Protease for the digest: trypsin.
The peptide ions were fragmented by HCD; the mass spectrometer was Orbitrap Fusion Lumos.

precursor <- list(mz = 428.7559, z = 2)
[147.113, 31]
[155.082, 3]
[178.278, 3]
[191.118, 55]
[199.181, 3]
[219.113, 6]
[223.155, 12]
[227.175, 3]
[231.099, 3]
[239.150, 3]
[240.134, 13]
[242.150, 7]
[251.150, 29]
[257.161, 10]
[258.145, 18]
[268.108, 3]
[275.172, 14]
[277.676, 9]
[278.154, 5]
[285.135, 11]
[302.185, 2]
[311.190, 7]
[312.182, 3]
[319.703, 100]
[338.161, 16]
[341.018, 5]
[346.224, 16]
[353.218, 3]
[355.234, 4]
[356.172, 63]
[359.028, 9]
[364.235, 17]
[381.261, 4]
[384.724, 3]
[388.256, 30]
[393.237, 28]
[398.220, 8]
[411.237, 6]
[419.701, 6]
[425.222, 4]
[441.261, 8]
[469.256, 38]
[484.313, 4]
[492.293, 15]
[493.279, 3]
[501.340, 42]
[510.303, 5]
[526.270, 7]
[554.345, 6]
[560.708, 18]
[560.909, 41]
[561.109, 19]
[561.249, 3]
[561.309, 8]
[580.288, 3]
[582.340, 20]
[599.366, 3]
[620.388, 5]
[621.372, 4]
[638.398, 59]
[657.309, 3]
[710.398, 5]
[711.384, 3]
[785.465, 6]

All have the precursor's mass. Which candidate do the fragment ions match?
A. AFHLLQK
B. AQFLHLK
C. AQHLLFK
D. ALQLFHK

A fits best. Series b and y, matched ions: 13 for A, 4 for B, 4 for C and 4 for D.

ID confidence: 99%
Fragment assignments:
  147.113 y(1)
  191.118 a(2)
  199.181 internal LL-CO
  219.113 b(2)
  223.155 internal HL-CO
  227.175 internal LL
  242.150 internal LQ
  251.150 internal HL
  257.161 y(2)-H2O
  258.145 y(2)-NH3
  275.172 y(2)
  285.135 internal FH
  311.190 y(5)-NH3^2+
  319.703 y(5)^2+
  338.161 b(3)-H2O
  355.234 internal LLQ
  356.172 b(3)
  364.235 internal HLL
  384.724 y(6)-NH3^2+
  388.256 y(3)
  393.237 y(6)^2+
  398.220 internal FHL
  441.261 a(4)
  469.256 b(4)
  484.313 y(4)-NH3
  492.293 internal HLLQ
  501.340 y(4)
  554.345 a(5)
  582.340 b(5)
  621.372 y(5)-NH3
  638.398 y(5)
  710.398 b(6)
  785.465 y(6)